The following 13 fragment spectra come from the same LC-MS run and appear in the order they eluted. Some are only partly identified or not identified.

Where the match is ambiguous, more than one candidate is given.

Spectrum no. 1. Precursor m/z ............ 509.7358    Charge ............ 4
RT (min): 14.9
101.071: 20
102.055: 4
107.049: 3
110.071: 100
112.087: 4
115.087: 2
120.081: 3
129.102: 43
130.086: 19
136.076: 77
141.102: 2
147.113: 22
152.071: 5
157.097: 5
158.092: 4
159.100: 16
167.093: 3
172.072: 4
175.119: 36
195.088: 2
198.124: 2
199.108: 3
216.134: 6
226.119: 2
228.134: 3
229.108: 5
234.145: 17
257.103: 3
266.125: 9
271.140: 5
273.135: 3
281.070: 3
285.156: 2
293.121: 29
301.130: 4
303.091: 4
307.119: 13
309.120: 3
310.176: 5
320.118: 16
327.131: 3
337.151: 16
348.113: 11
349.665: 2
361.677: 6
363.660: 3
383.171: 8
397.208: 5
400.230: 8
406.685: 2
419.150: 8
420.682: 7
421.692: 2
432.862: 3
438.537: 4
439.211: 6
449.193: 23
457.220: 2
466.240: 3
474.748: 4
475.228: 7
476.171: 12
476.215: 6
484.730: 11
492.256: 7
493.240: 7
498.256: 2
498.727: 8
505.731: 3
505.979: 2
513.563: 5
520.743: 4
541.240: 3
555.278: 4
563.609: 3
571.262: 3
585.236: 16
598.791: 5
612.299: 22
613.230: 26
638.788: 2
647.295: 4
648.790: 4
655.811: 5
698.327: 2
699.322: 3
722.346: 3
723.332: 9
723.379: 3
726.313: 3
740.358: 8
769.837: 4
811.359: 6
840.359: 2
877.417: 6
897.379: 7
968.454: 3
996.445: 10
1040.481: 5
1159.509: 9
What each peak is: none
Interpretation: unidentified

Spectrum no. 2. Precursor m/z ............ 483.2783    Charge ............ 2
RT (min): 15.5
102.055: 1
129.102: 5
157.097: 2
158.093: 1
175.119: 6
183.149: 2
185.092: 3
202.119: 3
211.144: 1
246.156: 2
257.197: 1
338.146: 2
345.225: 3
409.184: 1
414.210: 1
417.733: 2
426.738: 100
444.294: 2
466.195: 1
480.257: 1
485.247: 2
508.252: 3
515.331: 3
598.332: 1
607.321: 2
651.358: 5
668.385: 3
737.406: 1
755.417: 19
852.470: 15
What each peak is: 157.10 [int PS-CO] | 158.09 [y1-NH3] | 175.12 [y1] | 183.15 [a2] | 185.09 [int PS] | 211.14 [b2] | 246.16 [y2] | 338.15 [int PSH(+15.99)] | 345.23 [y3] | 409.18 [int PSH(+15.99)A] | 417.73 [y8-H2O(2+)] | 426.74 [y8(2+)] | 444.29 [y4] | 508.25 [int PSH(+15.99)AV] | 515.33 [y5] | 607.32 [int PSH(+15.99)AVV] | 651.36 [y6-NH3] | 668.39 [y6] | 737.41 [y7-H2O] | 755.42 [y7] | 852.47 [y8]
Interpretation: IPSH(+15.99)AVVAR
Confidence: fairly confident, 90%
Molecular formula: C42H72N14O12
Protein match: Serotransferrin (Tf, Q921I1)
Organism: Mus musculus

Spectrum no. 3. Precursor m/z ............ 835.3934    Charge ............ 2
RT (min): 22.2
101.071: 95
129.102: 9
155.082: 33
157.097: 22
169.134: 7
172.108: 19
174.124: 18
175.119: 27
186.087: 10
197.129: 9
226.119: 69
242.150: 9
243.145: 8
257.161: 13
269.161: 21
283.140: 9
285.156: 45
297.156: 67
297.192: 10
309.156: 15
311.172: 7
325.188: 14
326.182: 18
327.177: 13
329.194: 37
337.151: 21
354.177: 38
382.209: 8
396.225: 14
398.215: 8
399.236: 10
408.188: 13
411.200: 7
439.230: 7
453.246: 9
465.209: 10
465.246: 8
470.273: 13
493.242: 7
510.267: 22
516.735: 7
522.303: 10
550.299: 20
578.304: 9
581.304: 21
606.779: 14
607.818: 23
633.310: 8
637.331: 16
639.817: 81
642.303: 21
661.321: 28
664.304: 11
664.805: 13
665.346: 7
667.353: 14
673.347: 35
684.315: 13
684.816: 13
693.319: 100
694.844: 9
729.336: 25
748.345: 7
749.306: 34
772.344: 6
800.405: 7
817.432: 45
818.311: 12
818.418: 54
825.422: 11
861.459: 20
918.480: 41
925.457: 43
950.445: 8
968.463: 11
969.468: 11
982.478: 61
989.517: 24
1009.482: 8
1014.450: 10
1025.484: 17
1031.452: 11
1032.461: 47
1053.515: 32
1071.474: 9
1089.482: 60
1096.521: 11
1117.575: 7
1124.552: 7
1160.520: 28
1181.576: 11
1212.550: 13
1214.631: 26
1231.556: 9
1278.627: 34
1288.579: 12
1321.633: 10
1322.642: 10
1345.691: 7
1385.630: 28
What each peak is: 101.07 [immonium Q] | 129.10 [a2] | 157.10 [b2] | 175.12 [y1] | 226.12 [int PGA] | 257.16 [a3] | 283.14 [int GQP] | 285.16 [b3] | 297.16 [int PGAA] | 325.19 [int AGPV] | 329.19 [y3] | 354.18 [int QPGA] | 382.21 [b4] | 439.23 [b5] | 493.24 [b6-NH3] | 510.27 [b6] | 516.74 [y9(2+)] | 581.30 [b7] | 661.32 [y14-CH4SO(2+)] | 684.32 [y14-H2O(2+)] | 684.82 [y14-H2O(2+)+i] | 693.32 [y14(2+)] | 748.35 [y15-H2O(2+)] | 749.31 [y6] | 772.34 [y7-CH4SO] | 968.46 [y9-CH4SO] | 969.47 [y9-CH4SO+i] | 1014.45 [y9-H2O] | 1025.48 [y10-CH4SO] | 1032.46 [y9] | 1071.47 [y10-H2O] | 1089.48 [y10] | 1096.52 [y11-CH4SO] | 1160.52 [y11] | 1231.56 [y12] | 1288.58 [y13] | 1321.63 [y14-CH4SO] | 1322.64 [y14-CH4SO+i] | 1385.63 [y14]
Interpretation: VGQPGAAGPVSP(+15.99)M(+15.99)C(+57.02)PGR
Confidence: tentative, 55%
Alternative assignments: VGQPGAAGPVSPM(+15.99)C(+57.02)P(+15.99)GR (doubtful, 15%)
These differ only in where the modification sits.

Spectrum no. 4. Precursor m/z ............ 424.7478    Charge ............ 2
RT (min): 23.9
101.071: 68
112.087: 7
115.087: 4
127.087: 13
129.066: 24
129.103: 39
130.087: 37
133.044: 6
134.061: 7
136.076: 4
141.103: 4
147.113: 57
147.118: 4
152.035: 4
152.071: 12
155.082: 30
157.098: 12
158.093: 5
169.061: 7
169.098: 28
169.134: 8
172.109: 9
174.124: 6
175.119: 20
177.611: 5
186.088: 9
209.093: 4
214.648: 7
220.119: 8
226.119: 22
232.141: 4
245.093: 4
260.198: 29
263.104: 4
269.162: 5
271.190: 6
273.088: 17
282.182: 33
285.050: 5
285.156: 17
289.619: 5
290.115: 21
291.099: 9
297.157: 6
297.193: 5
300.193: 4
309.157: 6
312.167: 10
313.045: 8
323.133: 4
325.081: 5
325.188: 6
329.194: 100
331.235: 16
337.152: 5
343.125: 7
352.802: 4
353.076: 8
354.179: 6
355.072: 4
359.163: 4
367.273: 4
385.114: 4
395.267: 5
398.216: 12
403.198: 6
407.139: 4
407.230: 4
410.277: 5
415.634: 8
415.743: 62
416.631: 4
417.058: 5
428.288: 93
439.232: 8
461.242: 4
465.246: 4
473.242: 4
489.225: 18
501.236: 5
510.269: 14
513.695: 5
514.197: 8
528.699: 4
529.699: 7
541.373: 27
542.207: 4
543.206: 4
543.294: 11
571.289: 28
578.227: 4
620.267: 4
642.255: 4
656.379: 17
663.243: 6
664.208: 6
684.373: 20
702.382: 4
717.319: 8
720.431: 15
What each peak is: none
Interpretation: none found

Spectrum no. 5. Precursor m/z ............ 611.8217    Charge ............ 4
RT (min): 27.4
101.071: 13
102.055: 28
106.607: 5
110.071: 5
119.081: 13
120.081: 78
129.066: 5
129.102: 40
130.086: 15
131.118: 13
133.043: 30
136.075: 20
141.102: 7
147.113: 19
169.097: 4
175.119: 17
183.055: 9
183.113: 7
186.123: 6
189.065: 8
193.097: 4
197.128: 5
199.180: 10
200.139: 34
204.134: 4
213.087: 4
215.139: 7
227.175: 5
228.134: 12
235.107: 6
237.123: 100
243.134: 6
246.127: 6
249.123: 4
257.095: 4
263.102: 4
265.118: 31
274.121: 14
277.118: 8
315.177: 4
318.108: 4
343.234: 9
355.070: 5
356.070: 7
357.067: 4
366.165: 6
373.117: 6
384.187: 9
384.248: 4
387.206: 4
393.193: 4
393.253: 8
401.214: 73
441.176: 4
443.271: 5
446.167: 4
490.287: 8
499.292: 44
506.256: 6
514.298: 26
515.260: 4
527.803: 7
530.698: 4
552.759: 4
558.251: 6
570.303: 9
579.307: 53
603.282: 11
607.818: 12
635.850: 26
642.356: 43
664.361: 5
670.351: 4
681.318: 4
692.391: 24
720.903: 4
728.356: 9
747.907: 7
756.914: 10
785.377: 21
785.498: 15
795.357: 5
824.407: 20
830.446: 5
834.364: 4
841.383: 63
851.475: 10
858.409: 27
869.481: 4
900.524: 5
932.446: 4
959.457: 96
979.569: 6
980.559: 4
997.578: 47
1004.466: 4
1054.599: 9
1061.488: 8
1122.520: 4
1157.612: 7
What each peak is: 101.07 [immonium Q] | 102.06 [immonium E] | 120.08 [immonium F] | 129.10 [y1-H2O] | 130.09 [y1-NH3] | 133.04 [immonium C(cam)] | 147.11 [y1] | 200.14 [a2] | 228.13 [b2] | 315.18 [int GTR] | 343.23 [y3] | 373.12 [int C(+57.02)PD] | 384.19 [b6-H2O(2+)] | 384.25 [y7-H2O(2+)] | 387.21 [int LLC(+57.02)] | 393.19 [b6(2+)] | 393.25 [y7(2+)] | 443.27 [int GTRK] | 490.29 [y9-H2O(2+)] | 499.29 [y9(2+)] | 558.25 [int K(+57.02)QED] | 570.30 [y10-H2O(2+)] | 579.31 [y10(2+)] | 635.85 [y11(2+)] | 642.36 [a5] | 670.35 [b5] | 692.39 [y12(2+)] | 747.91 [y13-H2O(2+)] | 756.91 [y13(2+)] | 785.38 [b6] | 785.50 [y7] | 830.45 [y14(2+)] | 900.52 [y8] | 932.45 [b7] | 979.57 [y9-H2O] | 980.56 [y9-NH3] | 997.58 [y9] | 1061.49 [b8] | 1157.61 [y10]
Interpretation: NLK(+57.02)QEDFELLC(+57.02)PDGTRKPVK
Confidence: tentative, 45%
Alternative assignments: NLKQE(+57.02)DFELLC(+57.02)PDGTRKPVK (doubtful, 25%)
These differ only in where the modification sits.

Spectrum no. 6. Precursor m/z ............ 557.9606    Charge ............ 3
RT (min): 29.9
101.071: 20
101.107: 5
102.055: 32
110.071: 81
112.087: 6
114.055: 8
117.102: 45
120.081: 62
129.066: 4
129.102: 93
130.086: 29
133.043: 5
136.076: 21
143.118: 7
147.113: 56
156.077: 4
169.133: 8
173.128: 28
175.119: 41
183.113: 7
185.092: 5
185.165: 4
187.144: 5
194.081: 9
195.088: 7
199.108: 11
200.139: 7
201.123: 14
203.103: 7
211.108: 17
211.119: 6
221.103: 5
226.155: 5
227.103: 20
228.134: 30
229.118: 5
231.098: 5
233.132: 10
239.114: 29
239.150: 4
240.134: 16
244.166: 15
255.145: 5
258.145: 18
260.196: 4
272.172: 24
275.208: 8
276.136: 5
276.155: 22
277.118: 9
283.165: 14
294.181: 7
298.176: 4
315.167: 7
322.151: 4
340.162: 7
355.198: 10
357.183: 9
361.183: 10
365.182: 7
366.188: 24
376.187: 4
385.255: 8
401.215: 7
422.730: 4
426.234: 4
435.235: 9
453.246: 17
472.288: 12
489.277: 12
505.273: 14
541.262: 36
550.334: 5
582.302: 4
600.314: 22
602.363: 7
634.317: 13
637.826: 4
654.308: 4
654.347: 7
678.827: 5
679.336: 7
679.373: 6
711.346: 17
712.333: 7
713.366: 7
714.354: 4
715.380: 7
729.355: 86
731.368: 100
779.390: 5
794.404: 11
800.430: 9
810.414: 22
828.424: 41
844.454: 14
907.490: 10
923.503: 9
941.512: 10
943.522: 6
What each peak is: none
Interpretation: not identified

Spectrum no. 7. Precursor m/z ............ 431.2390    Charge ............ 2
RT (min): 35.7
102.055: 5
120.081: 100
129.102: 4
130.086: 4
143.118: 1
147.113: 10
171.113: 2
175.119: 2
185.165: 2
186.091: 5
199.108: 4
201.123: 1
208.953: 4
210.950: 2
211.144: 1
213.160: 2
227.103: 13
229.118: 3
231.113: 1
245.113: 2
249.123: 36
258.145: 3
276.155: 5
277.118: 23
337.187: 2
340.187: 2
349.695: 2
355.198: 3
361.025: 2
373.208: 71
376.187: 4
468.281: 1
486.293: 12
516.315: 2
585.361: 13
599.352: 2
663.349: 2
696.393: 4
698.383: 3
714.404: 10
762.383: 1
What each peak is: 102.06 [immonium E] | 120.08 [immonium F] | 129.10 [y1-H2O] | 130.09 [y1-NH3] | 147.11 [y1] | 185.17 [int VL-CO] | 199.11 [int PE-CO] | 201.12 [int EV-CO] | 211.14 [int LP] | 213.16 [int VL] | 227.10 [int PE] | 229.12 [int EV] | 249.12 [a2] | 258.15 [y2-H2O] | 276.16 [y2] | 277.12 [b2] | 340.19 [int LPE] | 355.20 [y3-H2O] | 373.21 [y3] | 376.19 [b3] | 468.28 [y4-H2O] | 486.29 [y4] | 585.36 [y5] | 696.39 [y6-H2O] | 714.40 [y6]
Interpretation: FEVLPEK
Confidence: confident, 99%
Molecular formula: C41H64N8O12

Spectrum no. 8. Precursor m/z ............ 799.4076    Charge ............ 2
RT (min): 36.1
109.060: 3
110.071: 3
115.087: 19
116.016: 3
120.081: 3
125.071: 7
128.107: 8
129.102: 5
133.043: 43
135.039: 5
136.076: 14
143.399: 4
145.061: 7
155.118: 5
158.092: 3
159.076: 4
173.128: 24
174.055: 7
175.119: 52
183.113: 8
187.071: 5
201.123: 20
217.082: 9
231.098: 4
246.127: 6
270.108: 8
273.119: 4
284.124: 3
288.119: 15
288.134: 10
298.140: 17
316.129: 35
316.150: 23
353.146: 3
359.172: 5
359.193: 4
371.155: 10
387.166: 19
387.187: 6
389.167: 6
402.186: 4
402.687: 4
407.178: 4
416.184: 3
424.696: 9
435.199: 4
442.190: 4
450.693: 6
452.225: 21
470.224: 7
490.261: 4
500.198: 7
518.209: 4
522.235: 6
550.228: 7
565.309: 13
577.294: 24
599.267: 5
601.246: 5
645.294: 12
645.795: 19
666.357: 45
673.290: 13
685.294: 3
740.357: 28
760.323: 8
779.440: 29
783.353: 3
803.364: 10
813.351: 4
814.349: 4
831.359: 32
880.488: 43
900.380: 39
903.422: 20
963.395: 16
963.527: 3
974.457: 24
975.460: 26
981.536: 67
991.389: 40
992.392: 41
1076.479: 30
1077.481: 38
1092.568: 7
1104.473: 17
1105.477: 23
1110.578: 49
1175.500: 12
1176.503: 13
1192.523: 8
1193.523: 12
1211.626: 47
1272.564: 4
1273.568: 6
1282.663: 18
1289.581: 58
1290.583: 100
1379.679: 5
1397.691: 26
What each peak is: 158.09 [y1-NH3] | 173.13 [a2] | 175.12 [y1] | 183.11 [b2-H2O] | 201.12 [b2] | 270.11 [int TDA-H2O] | 288.12 [int TDA] | 298.14 [b3-H2O] | 316.15 [b3] | 359.19 [a4] | 387.19 [b4] | 389.17 [int TDAT] | 435.20 [y3-NH3] | 452.23 [y3] | 470.22 [b5-H2O] | 565.31 [y4] | 599.27 [b6-H2O] | 666.36 [y5] | 779.44 [y6] | 880.49 [y7] | 963.53 [y8-H2O] | 981.54 [y8] | 1092.57 [y9-H2O] | 1110.58 [y9] | 1211.63 [y10] | 1282.66 [y11] | 1379.68 [y12-H2O] | 1397.69 [y12]
Interpretation: VTDATETTITISW(+3.99)R
Confidence: fairly confident, 90%
Molecular formula: C68H112N18O26
Protein match: Fibronectin (Fn1, P11276)
Organism: Mus musculus

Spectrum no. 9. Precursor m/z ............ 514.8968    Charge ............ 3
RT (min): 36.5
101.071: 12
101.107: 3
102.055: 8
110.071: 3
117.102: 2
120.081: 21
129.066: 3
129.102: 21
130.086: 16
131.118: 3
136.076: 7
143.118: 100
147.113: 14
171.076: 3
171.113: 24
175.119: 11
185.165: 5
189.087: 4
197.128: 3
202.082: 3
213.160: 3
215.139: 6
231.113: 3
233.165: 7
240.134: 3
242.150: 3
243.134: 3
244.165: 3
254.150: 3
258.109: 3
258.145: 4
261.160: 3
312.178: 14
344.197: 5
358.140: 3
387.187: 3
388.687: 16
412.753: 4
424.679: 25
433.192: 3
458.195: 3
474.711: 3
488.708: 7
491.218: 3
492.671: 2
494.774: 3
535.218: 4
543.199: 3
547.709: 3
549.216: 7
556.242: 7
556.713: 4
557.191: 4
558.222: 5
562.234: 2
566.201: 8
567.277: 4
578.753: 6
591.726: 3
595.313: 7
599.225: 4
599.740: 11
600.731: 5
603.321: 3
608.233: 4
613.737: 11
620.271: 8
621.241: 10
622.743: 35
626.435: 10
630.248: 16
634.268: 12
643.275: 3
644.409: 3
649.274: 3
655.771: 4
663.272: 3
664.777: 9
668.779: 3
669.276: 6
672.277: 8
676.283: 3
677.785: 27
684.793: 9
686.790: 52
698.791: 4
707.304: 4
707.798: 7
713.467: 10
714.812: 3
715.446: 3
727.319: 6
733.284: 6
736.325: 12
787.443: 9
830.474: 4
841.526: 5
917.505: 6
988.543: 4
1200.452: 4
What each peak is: 101.07 [immonium Q] | 101.11 [immonium K] | 102.06 [immonium E] | 120.08 [immonium F] | 129.10 [y1-H2O] | 130.09 [y1-NH3] | 136.08 [immonium Y] | 143.12 [a2] | 147.11 [y1] | 171.11 [b2] | 258.15 [y2-H2O] | 387.19 [y3-NH3] | 458.20 [y10(3+)] | 491.22 [y11(3+)] | 547.71 [y8-H2O(2+)] | 556.71 [y8(2+)] | 567.28 [y4] | 621.24 [y9-H2O(2+)] | 630.25 [y9(2+)] | 677.79 [y10-H2O(2+)] | 686.79 [y10(2+)] | 727.32 [y11-H2O(2+)] | 736.33 [y11(2+)]
Interpretation: AVLFTYDQYQEK and a calcium ion in place of two protons (+37.947 Da), position not fixed by the fragments
Confidence: fairly confident, 90%

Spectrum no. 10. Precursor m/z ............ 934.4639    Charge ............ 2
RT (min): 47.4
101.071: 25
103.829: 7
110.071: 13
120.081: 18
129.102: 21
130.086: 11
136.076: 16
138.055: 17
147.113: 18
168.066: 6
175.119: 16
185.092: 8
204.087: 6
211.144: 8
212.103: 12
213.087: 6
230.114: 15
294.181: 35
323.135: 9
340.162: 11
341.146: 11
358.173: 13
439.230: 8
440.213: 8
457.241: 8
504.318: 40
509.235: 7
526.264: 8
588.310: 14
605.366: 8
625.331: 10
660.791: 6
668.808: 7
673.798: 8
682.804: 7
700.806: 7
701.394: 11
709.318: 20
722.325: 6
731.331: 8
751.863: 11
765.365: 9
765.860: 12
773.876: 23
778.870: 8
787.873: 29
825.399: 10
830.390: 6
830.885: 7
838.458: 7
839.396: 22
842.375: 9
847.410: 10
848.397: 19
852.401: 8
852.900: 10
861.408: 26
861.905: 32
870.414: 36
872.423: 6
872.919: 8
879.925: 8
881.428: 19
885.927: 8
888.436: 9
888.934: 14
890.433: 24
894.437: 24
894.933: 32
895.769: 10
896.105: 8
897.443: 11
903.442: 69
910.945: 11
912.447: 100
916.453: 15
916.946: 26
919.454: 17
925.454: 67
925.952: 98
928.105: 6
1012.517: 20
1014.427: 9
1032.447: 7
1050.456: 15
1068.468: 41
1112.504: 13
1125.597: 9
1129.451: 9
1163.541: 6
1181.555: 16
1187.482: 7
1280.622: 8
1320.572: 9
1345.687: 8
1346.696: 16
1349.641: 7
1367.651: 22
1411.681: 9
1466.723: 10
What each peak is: 101.07 [a1] | 120.08 [immonium F] | 129.10 [y1-H2O] | 130.09 [y1-NH3] | 147.11 [y1] | 212.10 [b2-H2O] | 213.09 [b2-NH3] | 230.11 [b2] | 294.18 [y2] | 340.16 [b3-H2O] | 341.15 [b3-NH3] | 358.17 [b3] | 439.23 [b4-H2O] | 440.21 [b4-NH3] | 457.24 [b4] | 504.32 [y4] | 526.26 [b5-H2O] | 605.37 [y5] | 625.33 [b6-H2O] | 925.45 [p-H2O(2+)] | 925.95 [p-NH3(2+)] | 1112.50 [y10] | 1411.68 [y13]
Interpretation: QTQVSVLPEGGETPLFK, carrying a potassium ion in place of a proton (+37.956 Da) at an undetermined site
Confidence: fairly confident, 90%

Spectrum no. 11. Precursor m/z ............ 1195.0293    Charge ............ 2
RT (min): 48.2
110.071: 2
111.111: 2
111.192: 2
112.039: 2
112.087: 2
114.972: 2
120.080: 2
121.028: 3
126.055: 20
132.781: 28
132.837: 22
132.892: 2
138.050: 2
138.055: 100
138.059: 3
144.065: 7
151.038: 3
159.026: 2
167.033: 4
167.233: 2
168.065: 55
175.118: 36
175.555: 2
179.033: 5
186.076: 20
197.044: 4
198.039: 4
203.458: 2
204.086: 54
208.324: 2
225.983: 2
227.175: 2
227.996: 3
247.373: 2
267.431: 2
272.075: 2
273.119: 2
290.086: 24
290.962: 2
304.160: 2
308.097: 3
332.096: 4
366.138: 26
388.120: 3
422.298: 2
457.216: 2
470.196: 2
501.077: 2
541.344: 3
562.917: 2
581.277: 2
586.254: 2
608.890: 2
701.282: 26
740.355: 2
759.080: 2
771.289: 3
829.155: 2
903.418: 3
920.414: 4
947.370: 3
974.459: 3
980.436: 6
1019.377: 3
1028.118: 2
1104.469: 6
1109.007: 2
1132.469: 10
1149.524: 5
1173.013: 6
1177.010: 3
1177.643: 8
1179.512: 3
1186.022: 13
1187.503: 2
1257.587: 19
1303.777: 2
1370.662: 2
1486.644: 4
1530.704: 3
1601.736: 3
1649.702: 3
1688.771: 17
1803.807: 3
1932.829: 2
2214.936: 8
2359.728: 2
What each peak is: 112.09 [immonium R-NH3] | 175.12 [y1] | 273.12 [y2-NH3] | 457.22 [b5] | 586.25 [b6] | 701.28 [b7] | 740.36 [y6] | 771.29 [b8-NH3] | 903.42 [y7] | 974.46 [y8] | 1019.38 [b10] | 1104.47 [a11] | 1109.01 [y19(2+)] | 1132.47 [b11] | 1186.02 [p-H2O(2+)] | 1257.59 [y10] | 1370.66 [y11] | 1486.64 [b14] | 1530.70 [y12] | 1601.74 [y13] | 1649.70 [b15] | 1688.77 [y14] | 1803.81 [y15] | 1932.83 [y16] | 2214.94 [b20]
Interpretation: (+27.99)-SGAGREDSAC(+57.02)IPWAYYSTVDR
Confidence: tentative, 55%
Alternative assignments: S(+27.99)GAGREDSAC(+57.02)IPWAYYSTVDR (doubtful, 30%)
These differ only in where the modification sits.
Protein match: Ceruloplasmin (Cp, Q61147)
Organism: Mus musculus

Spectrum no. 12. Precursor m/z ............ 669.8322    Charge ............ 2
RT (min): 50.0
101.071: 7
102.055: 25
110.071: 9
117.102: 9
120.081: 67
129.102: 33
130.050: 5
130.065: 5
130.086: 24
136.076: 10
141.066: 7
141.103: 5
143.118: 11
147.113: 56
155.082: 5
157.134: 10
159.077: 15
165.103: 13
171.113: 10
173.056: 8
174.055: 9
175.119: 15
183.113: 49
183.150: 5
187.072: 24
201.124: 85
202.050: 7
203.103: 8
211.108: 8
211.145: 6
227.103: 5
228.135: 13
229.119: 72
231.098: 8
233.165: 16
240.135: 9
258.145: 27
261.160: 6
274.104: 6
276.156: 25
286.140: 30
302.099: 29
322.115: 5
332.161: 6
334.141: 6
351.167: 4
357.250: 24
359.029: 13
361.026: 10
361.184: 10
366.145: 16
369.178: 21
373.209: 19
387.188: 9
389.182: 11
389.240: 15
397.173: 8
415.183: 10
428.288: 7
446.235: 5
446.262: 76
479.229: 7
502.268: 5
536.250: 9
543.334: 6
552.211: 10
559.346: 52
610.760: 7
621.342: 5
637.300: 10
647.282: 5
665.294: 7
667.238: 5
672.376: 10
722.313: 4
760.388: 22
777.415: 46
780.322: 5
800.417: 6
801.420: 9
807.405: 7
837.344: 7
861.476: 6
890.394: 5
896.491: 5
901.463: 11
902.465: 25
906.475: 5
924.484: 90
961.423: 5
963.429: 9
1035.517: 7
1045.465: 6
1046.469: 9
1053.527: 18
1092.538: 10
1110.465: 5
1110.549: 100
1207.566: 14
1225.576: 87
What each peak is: 102.06 [immonium E] | 120.08 [immonium F] | 129.10 [y1-H2O] | 130.09 [y1-NH3] | 143.12 [int LG-CO] | 147.11 [y1] | 159.08 [int GE-CO] | 171.11 [int LG] | 173.06 [int DG] | 187.07 [int GE] | 201.12 [a2] | 211.11 [b2-H2O] | 229.12 [b2] | 258.15 [a3] | 276.16 [y2] | 286.14 [b3] | 302.10 [int DGE] | 332.16 [int W(+31.99)L] | 334.14 [int GEF] | 366.15 [int FW(+31.99)] | 387.19 [a4] | 389.18 [int W(+31.99)LG] | 389.24 [y3] | 397.17 [b4-H2O] | 415.18 [b4] | 446.26 [y4] | 479.23 [int FW(+31.99)L] | 502.27 [int W(+31.99)LGL] | 536.25 [int FW(+31.99)LG] | 552.21 [int GEFW(+31.99)] | 559.35 [y5] | 760.39 [y6-NH3] | 777.42 [y6] | 780.32 [b6] | 906.48 [y7-H2O] | 924.48 [y7] | 1035.52 [y8-H2O] | 1053.53 [y8] | 1092.54 [y9-H2O] | 1110.55 [y9] | 1207.57 [y10-H2O] | 1225.58 [y10]
Interpretation: LDGEFW(+31.99)LGLEK
Confidence: fairly confident, 90%
Molecular formula: C62H91N13O20
Protein match: Angiopoietin-related protein 3 (Angptl3, Q9R182)
Organism: Mus musculus

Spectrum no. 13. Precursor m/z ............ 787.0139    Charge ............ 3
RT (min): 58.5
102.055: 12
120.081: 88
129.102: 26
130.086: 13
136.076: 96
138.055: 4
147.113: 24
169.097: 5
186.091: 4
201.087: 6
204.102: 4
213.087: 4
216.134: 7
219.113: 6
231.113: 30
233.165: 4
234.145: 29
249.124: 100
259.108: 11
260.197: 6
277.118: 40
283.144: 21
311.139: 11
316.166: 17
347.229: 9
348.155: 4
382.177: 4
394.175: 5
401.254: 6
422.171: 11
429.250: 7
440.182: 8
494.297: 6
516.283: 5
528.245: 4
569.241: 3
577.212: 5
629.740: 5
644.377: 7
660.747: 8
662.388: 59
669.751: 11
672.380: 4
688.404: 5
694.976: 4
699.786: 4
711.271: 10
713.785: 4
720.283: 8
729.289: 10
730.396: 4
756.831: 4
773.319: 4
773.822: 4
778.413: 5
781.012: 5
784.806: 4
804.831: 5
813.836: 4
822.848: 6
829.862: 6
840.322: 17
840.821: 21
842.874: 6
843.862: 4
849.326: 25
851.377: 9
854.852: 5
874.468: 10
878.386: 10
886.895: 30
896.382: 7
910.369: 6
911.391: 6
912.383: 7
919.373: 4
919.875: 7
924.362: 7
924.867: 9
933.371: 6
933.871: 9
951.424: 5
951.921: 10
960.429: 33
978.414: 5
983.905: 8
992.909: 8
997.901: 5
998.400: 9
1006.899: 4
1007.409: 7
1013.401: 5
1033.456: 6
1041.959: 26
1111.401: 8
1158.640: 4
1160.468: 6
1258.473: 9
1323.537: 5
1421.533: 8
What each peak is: 102.06 [a1] | 120.08 [immonium F] | 129.10 [y1-H2O] | 130.09 [y1-NH3] | 136.08 [immonium Y] | 147.11 [y1] | 169.10 [int PA] | 201.09 [int AE] | 213.09 [int PD] | 216.13 [y2-H2O] | 219.11 [int FA] | 234.15 [y2] | 249.12 [a2] | 259.11 [b2-H2O] | 277.12 [b2] | 283.14 [int FY-CO] | 311.14 [int FY] | 316.17 [int PAF] | 347.23 [y3] | 348.16 [int FAE] | 382.18 [int YFA] | 422.17 [b3-H2O] | 429.25 [int PAFI] | 440.18 [b3] | 494.30 [y4] | 516.28 [int PAFIS] | 528.25 [int PDPAF] | 569.24 [b4-H2O] | 644.38 [y6-H2O] | 662.39 [y6] | 694.98 [y18(3+)] | 781.01 [p-H2O(3+)] | 851.38 [y15(2+)] | 874.47 [y8] | 878.39 [y16-NH3(2+)] | 886.90 [y16(2+)] | 951.42 [y17-H2O(2+)] | 951.92 [y17-NH3(2+)] | 960.43 [y17(2+)] | 1033.46 [y18-NH3(2+)] | 1041.96 [y18(2+)]
Interpretation: EFYFAEAQEANFPDPAFISK plus a calcium ion in place of two protons (+37.947 Da), site not determined
Confidence: fairly confident, 90%
Protein match: Heparin cofactor 2 (Serpind1, P49182)
Organism: Mus musculus

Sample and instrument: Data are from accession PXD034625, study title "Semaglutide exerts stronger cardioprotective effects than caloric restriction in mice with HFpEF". Species sampled: Mus musculus. Recorded for this sample: material: blood plasma. Enzyme: trypsin. The fragmentation method was HCD.